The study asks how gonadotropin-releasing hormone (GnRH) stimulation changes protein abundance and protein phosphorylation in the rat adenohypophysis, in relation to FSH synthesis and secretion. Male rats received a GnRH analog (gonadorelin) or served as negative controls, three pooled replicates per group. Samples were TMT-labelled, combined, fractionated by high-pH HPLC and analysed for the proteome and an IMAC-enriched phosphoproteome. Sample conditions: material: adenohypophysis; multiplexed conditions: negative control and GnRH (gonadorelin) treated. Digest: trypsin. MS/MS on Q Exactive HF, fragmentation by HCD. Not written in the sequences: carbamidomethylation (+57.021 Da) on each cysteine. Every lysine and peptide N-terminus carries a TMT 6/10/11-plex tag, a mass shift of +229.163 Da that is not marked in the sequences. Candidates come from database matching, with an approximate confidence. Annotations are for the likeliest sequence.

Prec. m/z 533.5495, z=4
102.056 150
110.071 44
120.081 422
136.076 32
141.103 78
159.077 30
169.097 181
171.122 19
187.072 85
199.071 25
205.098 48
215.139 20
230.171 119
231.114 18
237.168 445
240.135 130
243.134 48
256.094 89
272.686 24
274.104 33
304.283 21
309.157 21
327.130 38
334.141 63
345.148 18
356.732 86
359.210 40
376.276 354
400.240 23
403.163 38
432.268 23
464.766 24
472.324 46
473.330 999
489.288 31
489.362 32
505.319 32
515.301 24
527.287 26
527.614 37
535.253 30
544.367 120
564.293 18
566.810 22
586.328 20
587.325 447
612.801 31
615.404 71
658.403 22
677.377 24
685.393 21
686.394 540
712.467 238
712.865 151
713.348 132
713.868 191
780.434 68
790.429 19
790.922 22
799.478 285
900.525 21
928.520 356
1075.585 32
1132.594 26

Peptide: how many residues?
16 residues.

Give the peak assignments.
473.33 → y2
686.39 → b4
587.33 → b3
237.17 → y2^2
120.08 → imm F
928.52 → b6
376.28 → y1
799.48 → b5
169.10 → internal AP
102.06 → imm E
240.14 → internal APA
544.37 → y3
230.17 → intact tag
256.09 → internal GES-18
356.73 → y5^2
187.07 → internal GE
141.10 → internal AP-28
615.40 → y4
334.14 → internal EFG
243.13 → internal LE
205.10 → internal FG
359.21 → b1
274.10 → internal GES
1075.59 → b7
159.08 → internal SA
272.69 → y3^2
658.40 → a4
900.53 → a6
215.14 → internal LE-28

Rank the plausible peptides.
1) EIDVLEFGESAPAAPK (99%)

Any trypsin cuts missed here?
There are none.

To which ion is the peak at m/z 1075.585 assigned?
Ion b7 is the peak at m/z 1075.585: the first 7 residues (EIDVLEF), charge 1+.

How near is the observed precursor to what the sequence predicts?
Computed m/z 533.5476, giving +3.5 ppm error.

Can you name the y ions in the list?
y1, y2, y3, y4 and y5.